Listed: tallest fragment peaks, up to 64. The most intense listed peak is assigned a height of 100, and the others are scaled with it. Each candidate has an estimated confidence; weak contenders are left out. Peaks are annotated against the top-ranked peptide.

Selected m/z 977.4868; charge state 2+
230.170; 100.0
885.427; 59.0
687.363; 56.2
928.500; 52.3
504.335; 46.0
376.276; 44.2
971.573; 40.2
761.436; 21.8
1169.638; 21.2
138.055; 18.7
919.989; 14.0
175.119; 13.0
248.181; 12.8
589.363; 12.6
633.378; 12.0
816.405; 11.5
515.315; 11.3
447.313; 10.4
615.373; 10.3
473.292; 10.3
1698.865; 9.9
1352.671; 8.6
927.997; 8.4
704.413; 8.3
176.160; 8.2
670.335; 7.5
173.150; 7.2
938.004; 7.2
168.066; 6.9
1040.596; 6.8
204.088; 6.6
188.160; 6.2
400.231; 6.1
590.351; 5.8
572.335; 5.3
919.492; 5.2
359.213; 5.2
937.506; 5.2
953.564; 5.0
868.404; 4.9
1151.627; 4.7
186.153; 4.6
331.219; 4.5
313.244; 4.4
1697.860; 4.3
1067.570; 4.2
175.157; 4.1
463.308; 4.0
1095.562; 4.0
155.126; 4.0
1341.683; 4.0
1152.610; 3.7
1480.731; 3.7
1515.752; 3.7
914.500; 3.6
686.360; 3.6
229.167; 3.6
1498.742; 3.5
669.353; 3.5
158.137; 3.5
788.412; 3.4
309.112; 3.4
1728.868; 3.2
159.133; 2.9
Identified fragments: 376.276 -> y1+ | 447.313 -> y2+ | 504.335 -> y3+ | 633.378 -> y4+ | 704.413 -> y5+ | 761.436 -> y6+ | 971.573 -> y8+ | 359.213 -> b1+ | 515.315 -> b2+ | 572.335 -> b3+ | 687.363 -> b4+ | 816.405 -> b5+ | 615.373 -> y4-H2O+ | 953.564 -> y8-H2O+ | 1040.596 -> y9-H3PO4+ | 1169.638 -> y10-H3PO4+ | 1341.683 -> y12-H3PO4+ | 669.353 -> b4-H2O+ | 670.335 -> b4-NH3+ | 885.427 -> b6-H3PO4+ | 1095.562 -> b8-H3PO4+ | 1352.671 -> b11-H3PO4+ | 1480.731 -> b13-H3PO4+ | 331.219 -> a1+ | 788.412 -> a5+ | 928.500 -> prec-H3PO4++ | 230.170 -> intact tag
Possible identities:
1) [TMT6plex]-ERGDES[Phospho]PLGAEGAK[TMT6plex]: 0.99
Mods: a TMT 6/10/11-plex tag on the N-terminus, phosphorylation on S6 and a TMT 6/10/11-plex tag on K14 | Calculated mass: 1952.9610 Da | Share of listed intensity explained: 70% | Protein: Paralemmin-3 (PALM3, A6NDB9) | Residues: 370-383 | Protein's organism: Homo sapiens | Precursor neutral mass: 1952.959 Da | Order taken from the database: P7-L8

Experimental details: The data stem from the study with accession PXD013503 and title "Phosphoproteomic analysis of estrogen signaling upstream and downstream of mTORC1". This sample is of Homo sapiens origin. Sample details: strain: MCF-7; material: cells; mixed conditions: estrogen; estrogen plus rapamycin. Note that the instrument was Q Exactive.